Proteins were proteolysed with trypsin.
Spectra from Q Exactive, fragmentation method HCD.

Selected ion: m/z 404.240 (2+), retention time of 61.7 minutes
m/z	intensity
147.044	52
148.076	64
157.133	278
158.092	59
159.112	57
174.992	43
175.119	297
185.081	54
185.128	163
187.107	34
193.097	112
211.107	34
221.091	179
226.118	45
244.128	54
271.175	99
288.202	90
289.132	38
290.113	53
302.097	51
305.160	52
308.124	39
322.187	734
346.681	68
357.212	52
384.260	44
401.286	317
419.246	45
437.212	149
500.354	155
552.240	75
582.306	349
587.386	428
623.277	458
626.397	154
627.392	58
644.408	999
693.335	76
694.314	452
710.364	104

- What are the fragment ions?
  - 158.092: y1-NH3
- 159.112: internal SV-CO
- 175.119: y1
- 187.107: internal SV
- 193.097: a2
- 221.091: b2
- 226.118: internal GSV-H2O
- 244.128: internal GSV
- 271.175: y2-NH3
- 288.202: y2
- 290.113: b3-H2O
- 308.124: b3
- 357.212: internal GSVI
- 384.260: y3-NH3
- 401.286: y3
- 500.354: y4
- 587.386: y5
- 626.397: y6-H2O
- 644.408: y6

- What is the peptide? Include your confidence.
  YGSVIIR
Posterior probability: 99%
Close rivals: none close

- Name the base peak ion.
  m/z 644.408 corresponds to y6, i.e. the last 6 residues (GSVIIR), charge 1+.

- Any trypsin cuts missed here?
  The peptide contains none.